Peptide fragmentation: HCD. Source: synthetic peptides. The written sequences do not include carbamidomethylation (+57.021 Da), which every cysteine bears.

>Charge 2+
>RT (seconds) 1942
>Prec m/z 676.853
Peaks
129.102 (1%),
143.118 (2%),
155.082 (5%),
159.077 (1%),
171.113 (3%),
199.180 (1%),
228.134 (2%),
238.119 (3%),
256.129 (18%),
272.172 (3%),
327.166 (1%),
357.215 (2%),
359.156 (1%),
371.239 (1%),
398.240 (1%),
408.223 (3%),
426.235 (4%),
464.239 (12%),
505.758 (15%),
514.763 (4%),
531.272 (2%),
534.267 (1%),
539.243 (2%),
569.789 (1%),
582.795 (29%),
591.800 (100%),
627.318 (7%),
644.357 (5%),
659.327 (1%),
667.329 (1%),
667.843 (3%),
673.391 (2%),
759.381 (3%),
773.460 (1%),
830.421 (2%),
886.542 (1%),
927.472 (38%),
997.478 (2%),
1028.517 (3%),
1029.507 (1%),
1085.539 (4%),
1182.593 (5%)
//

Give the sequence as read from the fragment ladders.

The neutral mass calculated from the precursor m/z 676.853 and charge 2+ is 1351.691 Da.

The y series is read from the C-terminus and starts from water plus a proton (19.018):
y2 272.172: +253.154 = possibly P + R (order not shown)
y3 371.239: +99.067 = V
y4 531.272: +160.033 = C(+57.02)
y5 644.357: +113.085 = L/I
y6 759.381: +115.024 = D
y7 830.421: +71.040 = A
y8 927.472: +97.051 = P
y9 1028.517: +101.045 = T
y10 1085.539: +57.022 = G
y11 1182.593: +97.054 = P
Delta (MH+ - last y): 170.11 = possibly A + V, or G + L/I (order not shown)

b series, reading in from the N-terminus, initial value a proton (1.007):
b2 171.113: +170.106 = possibly A + V, or G + L/I (order not shown)
b? 426.235: +255.122 = residues not identified by this step

The steps fix (170.106 Da)PGTPADLCV(253.154 Da), where a mass stands for residues that they leave open. L = Leu or Ile.

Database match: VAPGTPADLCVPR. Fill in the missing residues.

VA accounts for the 170.106 gap (calc. 170.106).
PR accounts for the 253.154 gap (calc. 253.154).
The whole peptide comes to 1351.692 Da, against 1351.691 measured.

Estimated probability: 99%
Peak annotations: a2 at 143.118 | int(PG) at 155.082 | int(GT) at 159.077 | b2 at 171.113 | int(PGT-H2O) at 238.119 | int(PGT) at 256.129 | y2 at 272.172 | int(APGT) at 327.166 | y3 at 371.239 | a5 at 398.240 | b5-H2O at 408.223 | b5 at 426.235 | y8(2+) at 464.239 | y9-H2O(2+) at 505.758 | y9(2+) at 514.763 | y4 at 531.272 | y10-H2O(2+) at 534.267 | int(PGTPAD) at 539.243 | y11-H2O(2+) at 582.795 | y11(2+) at 591.800 | y12(2+) at 627.318 | y5 at 644.357 | precursor-H2O(2+) at 667.843 | y6 at 759.381 | y7 at 830.421 | y8 at 927.472 | y9 at 1028.517 | y10 at 1085.539 | y11 at 1182.593